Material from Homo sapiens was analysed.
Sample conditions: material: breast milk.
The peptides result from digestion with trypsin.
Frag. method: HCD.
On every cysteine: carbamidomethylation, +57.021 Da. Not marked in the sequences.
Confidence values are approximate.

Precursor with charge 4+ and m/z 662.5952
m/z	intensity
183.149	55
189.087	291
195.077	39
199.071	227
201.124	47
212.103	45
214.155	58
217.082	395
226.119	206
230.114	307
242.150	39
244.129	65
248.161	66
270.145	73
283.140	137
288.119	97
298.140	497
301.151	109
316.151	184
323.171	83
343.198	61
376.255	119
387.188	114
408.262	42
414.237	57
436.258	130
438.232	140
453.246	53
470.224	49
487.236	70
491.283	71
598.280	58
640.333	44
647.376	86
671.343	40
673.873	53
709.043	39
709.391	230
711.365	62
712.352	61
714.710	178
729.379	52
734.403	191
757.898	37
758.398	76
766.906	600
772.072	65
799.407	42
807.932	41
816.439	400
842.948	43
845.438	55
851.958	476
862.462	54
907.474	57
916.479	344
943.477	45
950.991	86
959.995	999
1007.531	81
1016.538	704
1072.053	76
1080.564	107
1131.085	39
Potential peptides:
1. DTVATQLSEAVDATRGAVQSGVDKTK	99%
Mods: none | Theoretical neutral mass: 2646.3461 Da | Mass error: +2.1 ppm | Explained intensity: 86% | Backbone bonds with an ion: 18 of 25 | Source protein: Perilipin-3 (PLIN3, O60664) | Protein positions: 141-166 | Species: Homo sapiens
Labelled peaks: 248.161 = y(2)+; 376.255 = y(3)+; 491.283 = y(4)+; 647.376 = y(6)+; 734.403 = y(7)+; 862.462 = y(8)+; 673.873 = y(13)++; 709.391 = y(14)++; 766.906 = y(15)++; 816.439 = y(16)++; 851.958 = y(17)++; 916.479 = y(18)++; 959.995 = y(19)++; 640.333 = y(19)+++; 1016.538 = y(20)++; 1080.564 = y(21)++; 1131.085 = y(22)++; 217.082 = b(2)+; 316.151 = b(3)+; 387.188 = b(4)+; 729.379 = b(7)+; 845.438 = y(8)-NH3+; 757.898 = y(15)-H2O++; 758.398 = y(15)-NH3++; 807.932 = y(16)-NH3++; 842.948 = y(17)-H2O++; 907.474 = y(18)-H2O++; 950.991 = y(19)-H2O++; 1007.531 = y(20)-H2O++; 1072.053 = y(21)-NH3++; 199.071 = b(2)-H2O+; 298.140 = b(3)-H2O+; 470.224 = b(5)-H2O+; 598.280 = b(6)-H2O+; 711.365 = b(7)-H2O+; 712.352 = b(7)-NH3+; 189.087 = a(2)+; 201.124 = int. TV; 212.103 = int. TQ-H2O; 214.155 = int. QL-CO; 230.114 = int. TQ; 242.150 = int. QL; 244.129 = int. DK; 283.140 = int. ATQ-H2O; 288.119 = int. SEA; 301.151 = int. ATQ; 343.198 = int. TQL; 414.237 = int. ATQL